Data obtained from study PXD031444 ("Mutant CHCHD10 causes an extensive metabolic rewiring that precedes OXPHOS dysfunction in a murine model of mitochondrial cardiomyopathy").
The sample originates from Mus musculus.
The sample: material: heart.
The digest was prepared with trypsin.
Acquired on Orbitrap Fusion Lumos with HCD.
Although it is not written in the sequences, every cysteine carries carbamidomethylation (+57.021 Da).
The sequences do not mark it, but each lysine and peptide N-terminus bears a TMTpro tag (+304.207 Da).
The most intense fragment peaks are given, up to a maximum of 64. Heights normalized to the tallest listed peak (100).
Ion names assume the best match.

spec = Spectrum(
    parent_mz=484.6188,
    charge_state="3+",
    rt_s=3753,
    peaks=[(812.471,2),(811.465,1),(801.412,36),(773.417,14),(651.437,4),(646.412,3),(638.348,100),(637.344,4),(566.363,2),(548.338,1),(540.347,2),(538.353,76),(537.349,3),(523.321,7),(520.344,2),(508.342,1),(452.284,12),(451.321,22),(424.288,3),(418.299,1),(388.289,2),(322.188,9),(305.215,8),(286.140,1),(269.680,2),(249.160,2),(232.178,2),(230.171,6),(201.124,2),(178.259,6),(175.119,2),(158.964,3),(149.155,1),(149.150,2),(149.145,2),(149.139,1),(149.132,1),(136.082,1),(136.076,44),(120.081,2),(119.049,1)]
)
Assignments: 451.321: y1, 538.353: y2, 269.680: y2^2, 651.437: y3, 452.284: b1, 523.321: b2, 638.348: b3, 801.412: b4, 520.344: y2-H2O, 424.288: a1, 773.417: a4, 201.124: internal IS, 120.081: immonium F, 136.076: immonium Y, 305.215: whole tag
Rank 1: FADYISK - 95%
Formula: C56[13C]14H108N10[15N]4O18; Theoretical neutral mass: 1450.8317 Da; Intensity explained: 84%; Cleavages seen: 6 of 6; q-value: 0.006; Source protein: PRA1 family protein 3 (Arl6ip5, Q8R5J9); Location: 179-185